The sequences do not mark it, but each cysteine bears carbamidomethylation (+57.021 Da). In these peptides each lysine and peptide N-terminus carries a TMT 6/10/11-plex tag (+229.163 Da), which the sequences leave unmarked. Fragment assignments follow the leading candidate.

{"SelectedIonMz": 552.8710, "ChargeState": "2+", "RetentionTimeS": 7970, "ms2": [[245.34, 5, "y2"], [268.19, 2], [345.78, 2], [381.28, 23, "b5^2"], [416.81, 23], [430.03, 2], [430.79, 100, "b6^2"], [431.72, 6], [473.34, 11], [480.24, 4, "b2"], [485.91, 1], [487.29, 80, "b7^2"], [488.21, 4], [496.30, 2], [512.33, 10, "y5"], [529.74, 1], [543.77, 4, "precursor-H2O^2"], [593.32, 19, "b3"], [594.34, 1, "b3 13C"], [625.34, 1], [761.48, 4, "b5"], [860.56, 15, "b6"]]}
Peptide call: LHLPAVLL (confident)
Modified residues: only the fixed ones; Precursor mass error: +0.4 ppm; Cleavages seen: 5 of 7; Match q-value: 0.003; Organism: Paratrimastix pyriformis; Measured neutral mass: 1103.727 Da; Residues whose order the peaks leave open: L1-H2, P4-A5

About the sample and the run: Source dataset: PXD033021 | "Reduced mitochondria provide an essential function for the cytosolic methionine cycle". Organism(s): Paratrimastix pyriformis. Conditions of this sample: material: cells; tmt channels: differential centrifugation subcellular fractions (LOPIT). Protease used: trypsin. Spectra were recorded on Orbitrap Fusion using CID fragmentation. MS2 resolution: low (0.5 m/z tolerance).